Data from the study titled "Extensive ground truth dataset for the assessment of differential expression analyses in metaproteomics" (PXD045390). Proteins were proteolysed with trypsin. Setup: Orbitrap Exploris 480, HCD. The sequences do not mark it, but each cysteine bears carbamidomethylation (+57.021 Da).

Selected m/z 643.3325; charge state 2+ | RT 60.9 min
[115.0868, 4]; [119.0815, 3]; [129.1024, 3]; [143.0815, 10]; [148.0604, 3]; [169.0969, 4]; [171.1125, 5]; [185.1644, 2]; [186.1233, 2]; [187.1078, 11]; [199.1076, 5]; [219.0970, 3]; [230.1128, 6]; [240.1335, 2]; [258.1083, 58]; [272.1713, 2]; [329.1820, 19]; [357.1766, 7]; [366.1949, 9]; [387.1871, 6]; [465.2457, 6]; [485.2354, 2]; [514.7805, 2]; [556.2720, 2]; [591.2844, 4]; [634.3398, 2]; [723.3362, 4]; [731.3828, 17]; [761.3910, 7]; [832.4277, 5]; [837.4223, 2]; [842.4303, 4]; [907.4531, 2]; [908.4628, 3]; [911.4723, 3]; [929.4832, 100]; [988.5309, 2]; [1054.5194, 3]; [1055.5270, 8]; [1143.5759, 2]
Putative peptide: AADVPTPQYAPR
Posterior probability: 0.99
Next best: none
PTMs: none
Calculated mass: 1284.6463 Da
Precursor mass error: +3.3 ppm
Share of listed intensity explained: 76%
Bonds covered: 6 of 11
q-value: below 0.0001
Precursor neutral mass: 1284.650 Da
Residues the ladder does not order: P7-A10, P11-R12
Ion assignments: a2 = 115.0868 | b2 = 143.0815 | internal AP = 169.0969 | internal PT-CO = 171.1125 | internal PT = 199.1076 | a3 = 230.1128 | b3 = 258.1083 | y2 = 272.1713 | a4 = 329.1820 | b4 = 357.1766 | y6²⁺ = 366.1949 | y8²⁺ = 465.2457 | y9²⁺ = 514.7805 | y6 = 731.3828 | y7 = 832.4277 | y8-H2O = 911.4723 | y8 = 929.4832 | y10 = 1143.5759